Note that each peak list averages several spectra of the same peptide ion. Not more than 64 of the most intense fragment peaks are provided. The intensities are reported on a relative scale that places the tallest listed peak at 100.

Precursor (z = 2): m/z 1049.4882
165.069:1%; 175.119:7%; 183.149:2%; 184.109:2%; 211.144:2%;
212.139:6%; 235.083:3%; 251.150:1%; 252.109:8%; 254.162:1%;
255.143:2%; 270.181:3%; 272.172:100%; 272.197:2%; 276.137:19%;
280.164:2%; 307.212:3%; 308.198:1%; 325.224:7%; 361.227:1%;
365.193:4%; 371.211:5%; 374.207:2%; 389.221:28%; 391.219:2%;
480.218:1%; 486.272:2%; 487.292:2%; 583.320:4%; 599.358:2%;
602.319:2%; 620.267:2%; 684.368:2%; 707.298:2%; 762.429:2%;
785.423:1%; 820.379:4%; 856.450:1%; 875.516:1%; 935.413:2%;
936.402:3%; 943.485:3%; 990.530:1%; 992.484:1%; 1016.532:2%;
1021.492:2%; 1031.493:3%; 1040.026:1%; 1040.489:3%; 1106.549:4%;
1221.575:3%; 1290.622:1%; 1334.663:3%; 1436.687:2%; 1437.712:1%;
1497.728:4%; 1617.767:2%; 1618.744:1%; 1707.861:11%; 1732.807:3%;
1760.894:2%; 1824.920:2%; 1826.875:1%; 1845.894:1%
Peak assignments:
m/z 175.119: y1
m/z 620.267: y5
m/z 707.298: y6
m/z 820.379: y7
m/z 935.413: y8
m/z 1290.622: y11
m/z 1618.744: y15
m/z 252.109: b2
m/z 365.193: b3
m/z 480.218: b4
m/z 235.083: b2-NH3
m/z 1040.489: parent-H2O++
Match: NHLN(deam)GN(deam)GVEIIDISPMGC(cam)R
How sure: fairly high
Competing matches: none in contention
Elemental formula: C86H140N26O31S2
Bond coverage: 9 of 18
Protein match: S-ribosylhomocysteine lyase (luxS, P45578)
Position in protein: 66-84
Taxon: Escherichia coli
Residues whose order the peaks leave open: N1-H2, G5-V8, E9-I11, P15-C18

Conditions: Organism: Escherichia coli. MS2 fragmentation method: HCD.